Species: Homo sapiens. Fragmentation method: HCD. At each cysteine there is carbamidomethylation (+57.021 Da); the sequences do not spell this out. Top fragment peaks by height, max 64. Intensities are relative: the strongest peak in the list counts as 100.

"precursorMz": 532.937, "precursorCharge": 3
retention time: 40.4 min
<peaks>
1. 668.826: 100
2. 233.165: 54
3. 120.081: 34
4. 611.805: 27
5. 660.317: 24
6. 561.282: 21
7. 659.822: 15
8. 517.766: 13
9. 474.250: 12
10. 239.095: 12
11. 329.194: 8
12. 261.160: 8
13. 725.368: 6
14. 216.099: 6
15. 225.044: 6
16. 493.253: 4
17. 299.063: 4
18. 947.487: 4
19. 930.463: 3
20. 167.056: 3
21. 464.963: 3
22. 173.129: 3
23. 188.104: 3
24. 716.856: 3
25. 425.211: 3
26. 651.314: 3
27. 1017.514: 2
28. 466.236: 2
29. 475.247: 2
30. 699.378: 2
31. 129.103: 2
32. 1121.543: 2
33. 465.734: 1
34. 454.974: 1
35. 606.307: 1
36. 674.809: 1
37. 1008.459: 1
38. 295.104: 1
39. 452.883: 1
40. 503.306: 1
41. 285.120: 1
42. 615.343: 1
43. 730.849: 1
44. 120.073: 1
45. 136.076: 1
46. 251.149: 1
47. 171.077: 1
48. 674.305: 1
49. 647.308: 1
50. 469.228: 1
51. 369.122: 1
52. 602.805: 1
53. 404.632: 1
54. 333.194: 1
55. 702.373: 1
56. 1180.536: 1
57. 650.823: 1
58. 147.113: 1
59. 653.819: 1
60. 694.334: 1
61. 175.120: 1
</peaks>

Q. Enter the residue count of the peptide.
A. It contains 14 residues.

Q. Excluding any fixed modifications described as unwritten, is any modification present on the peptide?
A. No, there is none to report.

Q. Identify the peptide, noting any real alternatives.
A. FINTSSPSMFRPGR
Probability: 99%

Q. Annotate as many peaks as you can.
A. 120.081 [immonium F], 175.120 [y1], 188.104 [int. NT-CO], 216.099 [int. NT], 233.165 [a2], 261.160 [b2], 329.194 [y3], 465.734 [y8-NH3++], 474.250 [y8++], 517.766 [y9++], 561.282 [y10++], 602.805 [y11-H2O++], 611.805 [y11++], 615.343 [y5-NH3], 659.822 [y12-H2O++], 660.317 [y12-NH3++], 668.826 [y12++], 716.856 [y13-NH3++], 725.368 [y13++], 930.463 [y8-NH3], 947.487 [y8]

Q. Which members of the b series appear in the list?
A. b2.

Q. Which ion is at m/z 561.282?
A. m/z 561.282: y10++, the last 10 residues (SSPSMFRPGR), charge 2+.

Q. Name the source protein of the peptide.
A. Cytosolic phospholipase A2 delta (PLA2G4D, Q86XP0), residues 651 to 664.

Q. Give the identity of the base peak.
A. What appears at m/z 668.826 is y12++, namely the last 12 residues (NTSSPSMFRPGR), charge 2+.